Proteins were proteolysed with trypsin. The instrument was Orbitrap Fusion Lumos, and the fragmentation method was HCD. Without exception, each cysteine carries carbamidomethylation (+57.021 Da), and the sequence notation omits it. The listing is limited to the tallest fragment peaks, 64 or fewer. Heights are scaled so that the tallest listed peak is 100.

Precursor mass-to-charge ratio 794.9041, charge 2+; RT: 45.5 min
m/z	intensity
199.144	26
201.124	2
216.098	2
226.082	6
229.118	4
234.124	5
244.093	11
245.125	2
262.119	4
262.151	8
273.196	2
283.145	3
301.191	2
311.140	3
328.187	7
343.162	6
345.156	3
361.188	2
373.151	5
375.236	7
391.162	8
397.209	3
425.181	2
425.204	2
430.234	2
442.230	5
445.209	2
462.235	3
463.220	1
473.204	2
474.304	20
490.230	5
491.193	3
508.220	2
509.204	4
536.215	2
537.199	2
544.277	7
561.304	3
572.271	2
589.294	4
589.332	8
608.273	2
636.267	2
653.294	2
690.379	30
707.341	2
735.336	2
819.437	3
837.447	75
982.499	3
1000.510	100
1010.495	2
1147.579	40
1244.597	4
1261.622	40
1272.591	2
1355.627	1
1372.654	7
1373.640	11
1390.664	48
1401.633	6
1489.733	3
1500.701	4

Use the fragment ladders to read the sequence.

Taking the precursor at m/z 794.9041 with its charge of 2+, we get a neutral mass of 1587.794 Da.

Stepping through the y ions from the C-terminus, beginning from water plus a proton (19.018):
y2 262.151: +243.133 = a mass that would fit D + K, or R + S
y3 375.236: +113.085 = L/I
y4 474.304: +99.068 = V
y5 589.332: +115.028 = D
y6 690.379: +101.047 = T
y7 837.447: +147.068 = F
y8 1000.510: +163.063 = Y
y9 1147.579: +147.069 = F
y10 1261.622: +114.043 = N
y11 1390.664: +129.042 = E
y12 1489.733: +99.069 = V
Step from the final y ion to the whole peptide (MH+): 99.07 = V

b series (read from the N-terminus; start 1.007, a proton):
b2 199.144: +198.137 = perhaps V + V
b3 328.187: +129.043 = E
b4 442.230: +114.043 = N
b5 589.294: +147.064 = F

These steps get as far as VVENFYFTDVL[243.133 Da], leaving the gaps open. Each L may be isoleucine.

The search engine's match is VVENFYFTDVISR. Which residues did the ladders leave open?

SR accounts for the 243.133 gap (calc. 243.133).
Peptide mass: 1587.793 Da (calculated).

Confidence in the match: 99%
Identified fragments: 199.14 -> b2, 201.12 -> int(IS), 216.10 -> int(EN-CO), 226.08 -> int(EN-H2O), 229.12 -> int(VE), 234.12 -> int(NF-CO), 244.09 -> int(EN), 245.13 -> y2-NH3, 262.12 -> int(NF), 262.15 -> y2, 283.15 -> int(FY-CO), 311.14 -> int(FY), 328.19 -> b3, 343.16 -> int(VEN), 373.15 -> int(ENF-H2O), 375.24 -> y3, 391.16 -> int(ENF), 425.18 -> int(NFY), 425.20 -> b4-NH3, 442.23 -> b4, 463.22 -> int(FTDV), 474.30 -> y4, 490.23 -> int(VENF), 561.30 -> a5, 572.27 -> b5-NH3, 589.29 -> b5, 589.33 -> y5, 690.38 -> y6, 735.34 -> b6-NH3, 819.44 -> y7-H2O, 837.45 -> y7, 982.50 -> y8-H2O, 1000.51 -> y8, 1147.58 -> y9, 1244.60 -> y10-NH3, 1261.62 -> y10, 1372.65 -> y11-H2O, 1373.64 -> y11-NH3, 1390.66 -> y11, 1489.73 -> y12